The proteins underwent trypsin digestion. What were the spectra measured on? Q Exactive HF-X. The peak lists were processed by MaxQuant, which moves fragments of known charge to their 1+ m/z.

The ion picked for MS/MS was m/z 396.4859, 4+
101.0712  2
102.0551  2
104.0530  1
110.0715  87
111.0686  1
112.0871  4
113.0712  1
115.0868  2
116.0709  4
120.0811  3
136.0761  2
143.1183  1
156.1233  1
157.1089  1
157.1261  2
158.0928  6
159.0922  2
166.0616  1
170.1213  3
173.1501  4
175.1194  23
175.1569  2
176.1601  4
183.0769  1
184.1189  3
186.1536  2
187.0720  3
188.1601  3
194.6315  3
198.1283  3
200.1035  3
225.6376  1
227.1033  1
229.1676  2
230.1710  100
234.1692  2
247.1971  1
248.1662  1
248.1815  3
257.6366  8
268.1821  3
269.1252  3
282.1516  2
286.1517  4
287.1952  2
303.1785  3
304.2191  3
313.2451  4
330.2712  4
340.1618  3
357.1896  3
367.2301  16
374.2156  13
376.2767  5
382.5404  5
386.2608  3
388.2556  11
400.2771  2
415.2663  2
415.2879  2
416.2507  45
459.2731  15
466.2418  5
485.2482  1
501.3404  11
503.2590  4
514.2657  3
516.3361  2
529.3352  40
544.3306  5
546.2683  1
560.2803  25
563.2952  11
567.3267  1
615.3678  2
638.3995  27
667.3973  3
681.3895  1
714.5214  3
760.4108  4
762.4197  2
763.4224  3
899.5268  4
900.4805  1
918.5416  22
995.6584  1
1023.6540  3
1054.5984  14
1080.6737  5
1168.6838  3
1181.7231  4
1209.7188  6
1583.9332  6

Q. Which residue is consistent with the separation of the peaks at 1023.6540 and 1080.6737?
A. The residue matching the gap of 57.0197 is glycine (G), residue mass 57.0215.

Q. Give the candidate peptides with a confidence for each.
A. [+229.1629]-WLHK[+229.1629]GEAQR, probability 99%

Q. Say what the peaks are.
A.
- 175.1194: y1
- 303.1785: y2
- 374.2156: y3
- 503.2590: y4
- 560.2803: y5
- 459.2731: y6^2
- 1054.5984: y7
- 416.2507: b1
- 529.3352: b2
- 1023.6540: b4
- 1080.6737: b5
- 1209.7188: b6
- 157.1089: y1-H2O
- 158.0928: y1-NH3
- 286.1517: y2-NH3
- 357.1896: y3-NH3
- 485.2482: y4-H2O
- 899.5268: y6-H2O
- 388.2556: a1
- 501.3404: a2
- 638.3995: a3
- 995.6584: a4
- 1181.7231: a6
- 187.0720: internal GE
- 200.1035: internal AQ
- 415.2879: internal K[+229.1629]G
- 544.3306: internal K[+229.1629]GE
- 615.3678: internal K[+229.1629]GEA
- 681.3895: internal HK[+229.1629]GE
- 101.0712: immonium Q
- 102.0551: immonium E
- 110.0715: immonium H
- 112.0871: immonium R-NH3
- 159.0922: immonium W
- 230.1710: intact tag